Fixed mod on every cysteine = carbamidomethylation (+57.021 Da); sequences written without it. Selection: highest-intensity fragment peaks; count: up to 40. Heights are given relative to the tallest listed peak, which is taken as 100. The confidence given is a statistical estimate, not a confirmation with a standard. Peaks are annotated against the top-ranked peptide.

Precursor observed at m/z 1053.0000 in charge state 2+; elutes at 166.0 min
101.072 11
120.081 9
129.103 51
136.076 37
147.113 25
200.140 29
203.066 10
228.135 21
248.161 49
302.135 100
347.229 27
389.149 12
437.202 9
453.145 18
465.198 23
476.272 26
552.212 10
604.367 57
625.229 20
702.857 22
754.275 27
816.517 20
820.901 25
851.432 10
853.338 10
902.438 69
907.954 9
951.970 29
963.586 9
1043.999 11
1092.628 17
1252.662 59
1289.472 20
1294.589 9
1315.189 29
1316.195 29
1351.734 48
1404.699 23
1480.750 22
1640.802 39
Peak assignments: y(1) +K (147.113); y(2) +T (248.161); y(3) +V (347.229); y(4) +E (476.272); y(5) +K (604.367); y(7) +LV (816.517); y(8) +F (963.586); y(9) +E (1092.628); y(10) +C (1252.662); y(11) +V (1351.734); y(13) +CE (1640.802); y(13)++ (820.901); y(14)++ +Y (902.438); y(15)++ +V (951.970); b(2) +SD (203.066); b(3) +V (302.135); b(4) +Y (465.198); b(5) +C (625.229); b(6) +E (754.275); b(7) +V (853.338); b(10) +CEF (1289.472); y(1)-H2O (129.103); a(4) (437.202); p-H2O++ (1043.999); CEV internal (389.149); YCE internal (453.145); VYCE internal (552.212); immonium F (120.081); immonium Y (136.076)
Interpretation: SDVYCEVCEFLVKEVTK (confidence 99%)
Modified residues: only the fixed ones
Calculated monoisotopic mass: 2103.9857 Da
Error: -0.1 ppm
Intensity explained: 80%
From protein: Prosaposin (PSAP, P07602)
Protein positions: 311-327
Taxon: Homo sapiens
Precursor neutral mass: 2103.985 Da

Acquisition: Sample organism: Homo sapiens. The sample: strain: K562; material: cytoplasmic fraction; extract: total protein; method: nanoLC-MS/MS Q Exactive Plus, data-dependent. Enzyme used for proteolysis: trypsin. Fragmentation: HCD.